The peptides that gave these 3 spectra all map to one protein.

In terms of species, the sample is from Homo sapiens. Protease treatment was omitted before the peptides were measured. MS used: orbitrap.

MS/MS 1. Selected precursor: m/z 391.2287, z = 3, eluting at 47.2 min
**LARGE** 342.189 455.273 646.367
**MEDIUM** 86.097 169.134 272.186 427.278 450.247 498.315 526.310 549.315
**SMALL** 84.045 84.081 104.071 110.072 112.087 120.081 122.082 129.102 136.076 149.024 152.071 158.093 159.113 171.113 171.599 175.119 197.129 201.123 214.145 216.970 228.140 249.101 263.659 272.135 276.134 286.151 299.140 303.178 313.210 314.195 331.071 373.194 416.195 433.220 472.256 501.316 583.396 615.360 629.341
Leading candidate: RGQLAPVFQR (prob. 99%)
Annotation:
- 84.045: immonium Q-NH3
- 86.097: immonium L/I
- 112.087: immonium R-NH3
- 120.081: immonium F
- 158.093: y1-NH3
- 169.134: int PV-CO
- 171.599: b3(2+)
- 175.119: y1
- 197.129: int PV
- 228.140: b4(2+)
- 263.659: b5(2+)
- 276.134: int FQ
- 286.151: y2-NH3
- 303.178: y2
- 314.195: a3
- 342.189: b3
- 427.278: a4
- 433.220: y3-NH3
- 450.247: y3
- 455.273: b4
- 472.256: int PVFQ
- 498.315: a5
- 526.310: b5
- 549.315: y4
- 629.341: y5-NH3
- 646.367: y5

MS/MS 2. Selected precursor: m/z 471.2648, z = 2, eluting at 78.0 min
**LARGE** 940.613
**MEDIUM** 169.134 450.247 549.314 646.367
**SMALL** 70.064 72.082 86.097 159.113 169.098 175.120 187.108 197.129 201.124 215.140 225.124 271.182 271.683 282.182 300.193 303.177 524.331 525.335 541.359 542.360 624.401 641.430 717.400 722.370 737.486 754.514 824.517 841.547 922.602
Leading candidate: (-17.03)-QLAPVFQR (prob. 99%)
Annotation:
- 70.064: immonium P
- 72.082: immonium V
- 86.097: immonium L/I
- 175.120: y1
- 197.129: a2
- 225.124: b2
- 282.182: int LAP
- 303.177: y2
- 450.247: y3
- 549.314: y4
- 646.367: y5
- 717.400: y6

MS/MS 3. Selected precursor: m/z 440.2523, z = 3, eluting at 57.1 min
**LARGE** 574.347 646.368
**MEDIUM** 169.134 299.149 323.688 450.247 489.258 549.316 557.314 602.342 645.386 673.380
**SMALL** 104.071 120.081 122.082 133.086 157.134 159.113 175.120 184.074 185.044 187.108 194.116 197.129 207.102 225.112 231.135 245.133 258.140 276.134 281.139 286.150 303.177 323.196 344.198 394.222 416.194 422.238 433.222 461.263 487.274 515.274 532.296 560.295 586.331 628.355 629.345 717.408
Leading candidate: FRGQLAPVFQR (prob. 99%)
Annotation:
- 120.081: immonium F
- 169.134: int PV-CO
- 175.120: y1
- 197.129: int PV
- 245.133: b4(2+)
- 276.134: int FQ
- 286.150: y2-NH3
- 303.177: y2
- 323.688: y5(2+)
- 344.198: int PVF
- 433.222: y3-NH3
- 450.247: y3
- 461.263: a4
- 489.258: b4
- 549.316: y4
- 574.347: a5
- 602.342: b5
- 629.345: y5-NH3
- 645.386: a6
- 646.368: y5
- 673.380: b6
- 717.408: y6

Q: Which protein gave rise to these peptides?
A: Conserved oligomeric Golgi complex subunit 8 (COG8, Q96MW5).

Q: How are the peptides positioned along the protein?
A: FRGQLAPVFQR (363-373), RGQLAPVFQR (364-373), QLAPVFQR (366-373).

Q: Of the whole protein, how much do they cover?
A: The coverage comes to 11 of 612 residues, or 2%.